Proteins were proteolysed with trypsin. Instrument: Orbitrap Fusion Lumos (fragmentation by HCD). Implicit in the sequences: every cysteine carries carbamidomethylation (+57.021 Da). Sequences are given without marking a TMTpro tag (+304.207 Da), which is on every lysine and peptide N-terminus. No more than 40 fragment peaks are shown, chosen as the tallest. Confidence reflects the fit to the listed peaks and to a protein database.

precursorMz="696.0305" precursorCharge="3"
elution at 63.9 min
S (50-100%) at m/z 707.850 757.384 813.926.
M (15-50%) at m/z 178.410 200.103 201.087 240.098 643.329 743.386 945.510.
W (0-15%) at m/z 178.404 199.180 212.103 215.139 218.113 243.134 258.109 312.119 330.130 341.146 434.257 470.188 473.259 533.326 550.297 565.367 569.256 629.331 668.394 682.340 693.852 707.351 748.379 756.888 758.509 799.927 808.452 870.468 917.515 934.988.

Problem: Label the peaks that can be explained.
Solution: 200.103 y2-H2O; 201.087 y2-NH3; 212.103 internal PGG; 215.139 internal LE-CO; 218.113 y2; 240.098 internal EQ-H2O; 243.134 internal LE; 258.109 internal EQ; 330.130 y3-NH3; 341.146 internal PGGE; 470.188 internal PGGEE; 473.259 b5 2+; 550.297 b7 2+; 565.367 b2; 569.256 internal PGGEEV; 643.329 b9 2+; 707.850 b10 2+; 748.379 b11-H2O 2+; 757.384 b11 2+; 808.452 b4; 813.926 b12 2+; 870.468 b13 2+; 917.515 a5; 934.988 b14 2+; 945.510 b5

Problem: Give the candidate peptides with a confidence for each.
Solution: FLNEHPGGEEVLLEQA
Estimated probability: 0.99
Other candidates: -

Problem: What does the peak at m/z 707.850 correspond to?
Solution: It is b10 2+ at m/z 707.850: the first 10 residues (FLNEHPGGEE), charge 2+.

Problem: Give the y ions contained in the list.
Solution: y2.

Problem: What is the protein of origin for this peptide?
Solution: Cytochrome b5 type B (CYB5B, O43169), residues 55 to 70.

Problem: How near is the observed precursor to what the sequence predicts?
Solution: Computed m/z 696.0307, giving -0.3 ppm error.